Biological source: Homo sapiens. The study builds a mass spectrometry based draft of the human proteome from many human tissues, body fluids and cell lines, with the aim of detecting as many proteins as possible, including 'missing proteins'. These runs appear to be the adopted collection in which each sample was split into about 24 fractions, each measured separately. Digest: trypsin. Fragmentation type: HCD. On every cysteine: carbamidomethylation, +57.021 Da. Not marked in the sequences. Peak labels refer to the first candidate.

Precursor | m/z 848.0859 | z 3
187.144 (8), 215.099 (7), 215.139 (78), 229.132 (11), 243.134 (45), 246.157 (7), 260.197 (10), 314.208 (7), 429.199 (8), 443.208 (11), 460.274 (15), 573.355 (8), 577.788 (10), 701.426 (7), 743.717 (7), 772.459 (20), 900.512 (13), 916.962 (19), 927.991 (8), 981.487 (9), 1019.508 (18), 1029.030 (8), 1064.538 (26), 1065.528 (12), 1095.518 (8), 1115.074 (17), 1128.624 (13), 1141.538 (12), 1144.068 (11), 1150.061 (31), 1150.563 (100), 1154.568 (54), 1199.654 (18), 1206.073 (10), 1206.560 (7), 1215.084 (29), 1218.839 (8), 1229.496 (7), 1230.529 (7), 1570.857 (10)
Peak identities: y2 260.197, y4 460.274, y5 573.355, y6 701.426, y7 772.459, y8 900.512, y10 1128.624, y11 1199.654, y14 1570.857, y16++ 927.991, y18++ 1029.030, y19++ 1064.538, y21++ 1150.563, y22++ 1215.084, b2 243.134, y21-H2O++ 1141.538, y22-H2O++ 1206.073, y22-NH3++ 1206.560, a2 215.139, Q(deam)IAD internal 429.199
Leading candidate: LEGDASDFHEQ(deam)IADLQAQIAELK [90%]
PTMs: deamidation on Q11
Chemical formula: C110H172N28O41
Theoretical neutral mass: 2541.2235 Da
Intensity explained: 62%
Backbone bonds with an ion: 14 of 22
Taxon: Homo sapiens
Residues whose order the peaks leave open: G3-D4, S6-D7, F8-H9, E10-I12, D14-L15, A20-E21, L22-K23